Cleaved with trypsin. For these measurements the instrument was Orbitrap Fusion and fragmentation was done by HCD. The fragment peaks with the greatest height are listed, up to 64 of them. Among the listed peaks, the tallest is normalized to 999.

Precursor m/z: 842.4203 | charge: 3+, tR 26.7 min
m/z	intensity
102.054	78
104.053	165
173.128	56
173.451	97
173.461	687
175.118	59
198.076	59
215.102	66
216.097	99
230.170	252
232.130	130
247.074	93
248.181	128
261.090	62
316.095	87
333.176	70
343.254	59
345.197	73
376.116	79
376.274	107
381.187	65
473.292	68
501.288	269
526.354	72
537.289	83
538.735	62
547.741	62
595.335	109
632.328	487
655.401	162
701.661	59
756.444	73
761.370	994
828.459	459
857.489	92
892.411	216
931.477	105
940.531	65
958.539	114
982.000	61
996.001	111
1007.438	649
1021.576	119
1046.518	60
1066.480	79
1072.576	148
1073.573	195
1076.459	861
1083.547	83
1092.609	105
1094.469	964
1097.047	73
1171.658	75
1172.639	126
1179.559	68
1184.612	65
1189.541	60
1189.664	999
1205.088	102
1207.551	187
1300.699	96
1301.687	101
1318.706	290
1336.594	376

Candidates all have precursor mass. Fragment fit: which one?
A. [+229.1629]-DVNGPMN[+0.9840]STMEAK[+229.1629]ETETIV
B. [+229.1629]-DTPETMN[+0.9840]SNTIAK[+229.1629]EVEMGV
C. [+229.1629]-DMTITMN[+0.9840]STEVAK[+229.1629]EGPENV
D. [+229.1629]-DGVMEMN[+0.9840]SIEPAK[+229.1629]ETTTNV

Choice D, [+229.1629]-DGVMEMN[+0.9840]SIEPAK[+229.1629]ETTTNV.

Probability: 0.99
What each peak is:
102.054 imm. E
104.053 imm. M
215.102 y2-17
216.097 int(TN)
230.170 cleaved tag
232.130 y2
247.074 int(MN[+0.9840])
261.090 int(ME)
333.176 y3
345.197 b1
376.116 int(EMN[+0.9840])
473.292 a3
501.288 b3
526.354 int(PAK[+229.1629])
595.335 y9(2+)
632.328 b4
655.401 int(EPAK[+229.1629])
756.444 int(PAK[+229.1629]ET)
761.370 b5
857.489 int(PAK[+229.1629]ETT)
892.411 b6
931.477 b13(2+)
996.001 b14(2+)
1007.438 b7
1021.576 y7
1046.518 b15(2+)
1066.480 a8
1076.459 b8-18
1092.609 y8
1094.469 b8
1097.047 b16(2+)
1171.658 y9-18
1172.639 y9-17
1179.559 a9
1189.541 b9-18
1189.664 y9
1207.551 b9
1300.699 y10-18
1301.687 y10-17
1318.706 y10
1336.594 b10